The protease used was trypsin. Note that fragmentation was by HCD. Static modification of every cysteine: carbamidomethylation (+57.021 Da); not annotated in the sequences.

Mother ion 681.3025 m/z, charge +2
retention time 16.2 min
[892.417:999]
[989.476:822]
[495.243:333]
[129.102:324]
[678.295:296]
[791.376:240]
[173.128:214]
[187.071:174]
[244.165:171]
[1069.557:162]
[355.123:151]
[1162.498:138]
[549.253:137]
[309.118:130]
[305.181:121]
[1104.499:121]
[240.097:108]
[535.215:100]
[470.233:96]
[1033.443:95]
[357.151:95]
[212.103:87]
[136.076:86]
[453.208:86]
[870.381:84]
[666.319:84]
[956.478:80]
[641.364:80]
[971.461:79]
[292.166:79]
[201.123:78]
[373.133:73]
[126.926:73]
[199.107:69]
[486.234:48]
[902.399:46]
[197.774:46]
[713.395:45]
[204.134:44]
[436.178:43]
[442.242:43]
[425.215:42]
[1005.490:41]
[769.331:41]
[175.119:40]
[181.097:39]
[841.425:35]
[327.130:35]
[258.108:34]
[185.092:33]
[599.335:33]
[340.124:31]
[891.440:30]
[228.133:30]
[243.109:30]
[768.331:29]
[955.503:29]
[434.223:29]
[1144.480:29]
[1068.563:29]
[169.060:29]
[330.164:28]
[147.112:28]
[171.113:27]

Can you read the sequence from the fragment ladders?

Neutral precursor mass: 1360.590 Da, from m/z 681.3025 at charge 2+.

Series: y; read from: C-terminus; start: water plus a proton (19.018):
y1 147.112: +128.094 = K
y2 204.134: +57.022 = G
y3 305.181: +101.047 = T
y4 434.223: +129.042 = E
y5 549.253: +115.030 = D
y6 678.295: +129.042 = E
y7 791.376: +113.081 = L/I
y8 892.417: +101.041 = T
y9 989.476: +97.059 = P
y10 1104.499: +115.023 = D
The whole peptide (MH+) lies 257.10 above the last y ion, matching a gap that may be A + W, or C(+57.02) + P, or E + Q (this step gives no order)

Stepping through the b ions from the N-terminus, beginning from a proton (1.007):
b 187.071: +186.064 = a gap that may be W, or A + D, or E + G (this step gives no order)
b 258.108: +71.037 = A
b 373.133: +115.025 = D

Reading, N- to C-terminus: (186.064 Da)ADPTLEDETGK (unresolved stretches are given as masses). I and L are not distinguished.

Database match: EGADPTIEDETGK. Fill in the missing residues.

The gap of 186.064 is EG, calculated 186.064.
Calculated mass 1360.599 Da; observed 1360.590 Da.

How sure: highly likely, 90%
Marked peaks:
129.102 → y1-H2O+
147.112 → y1+
169.060 → b2-H2O+
171.113 → int. PT-CO
181.097 → int. PT-H2O
187.071 → b2+
199.107 → int. PT
204.134 → y2+
240.097 → b3-H2O+
258.108 → b3+
305.181 → y3+
355.123 → b4-H2O+
373.133 → b4+
434.223 → y4+
486.234 → y9-H2O++
495.243 → y9++
549.253 → y5+
678.295 → y6+
791.376 → y7+
892.417 → y8+
971.461 → y9-H2O+
989.476 → y9+
1104.499 → y10+
Probably co-isolated: GGQNIPEAQEYR (2+), giving y1+ 175.119, b3+ 243.109, b4+ 357.151, b5+ 470.233, y5+ 666.319